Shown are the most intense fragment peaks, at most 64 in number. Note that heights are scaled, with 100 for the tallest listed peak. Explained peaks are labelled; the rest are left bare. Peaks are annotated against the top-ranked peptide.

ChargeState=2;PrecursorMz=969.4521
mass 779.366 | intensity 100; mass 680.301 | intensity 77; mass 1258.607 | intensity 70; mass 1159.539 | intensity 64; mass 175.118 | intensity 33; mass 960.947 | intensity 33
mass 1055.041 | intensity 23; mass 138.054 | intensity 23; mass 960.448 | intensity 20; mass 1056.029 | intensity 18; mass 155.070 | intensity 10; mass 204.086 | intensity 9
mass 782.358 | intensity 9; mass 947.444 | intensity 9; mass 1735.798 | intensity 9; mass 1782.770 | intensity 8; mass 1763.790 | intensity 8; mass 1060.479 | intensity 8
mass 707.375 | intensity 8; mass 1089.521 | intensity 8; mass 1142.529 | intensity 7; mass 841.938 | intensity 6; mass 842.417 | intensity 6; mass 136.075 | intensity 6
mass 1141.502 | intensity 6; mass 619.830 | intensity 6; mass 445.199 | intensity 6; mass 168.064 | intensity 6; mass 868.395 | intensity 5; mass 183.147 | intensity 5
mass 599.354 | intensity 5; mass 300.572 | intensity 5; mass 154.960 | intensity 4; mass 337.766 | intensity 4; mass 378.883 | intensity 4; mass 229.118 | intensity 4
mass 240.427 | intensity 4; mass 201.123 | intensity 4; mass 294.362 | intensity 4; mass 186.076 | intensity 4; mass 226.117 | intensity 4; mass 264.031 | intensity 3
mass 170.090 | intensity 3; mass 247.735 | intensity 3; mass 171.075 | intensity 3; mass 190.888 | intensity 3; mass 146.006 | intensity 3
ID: no peptide assigned
Precursor neutral mass: 1936.890 Da

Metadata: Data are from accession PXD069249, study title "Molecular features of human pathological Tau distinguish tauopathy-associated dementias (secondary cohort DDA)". Species: Homo sapiens. Pathological Tau was isolated from post-mortem brain tissue of people with different tauopathies to find disease-specific molecular features. This subset compares progressive supranuclear palsy, corticobasal degeneration and Pick's disease in one brain region (Brodmann area 39). Recorded for this sample: material: brain tissue, Brodmann area 39; extract: sarkosyl-insoluble fraction; clinical group: progressive supranuclear palsy. Peptides were produced with trypsin as the protease. Spectra were recorded on Q Exactive HF using HCD fragmentation.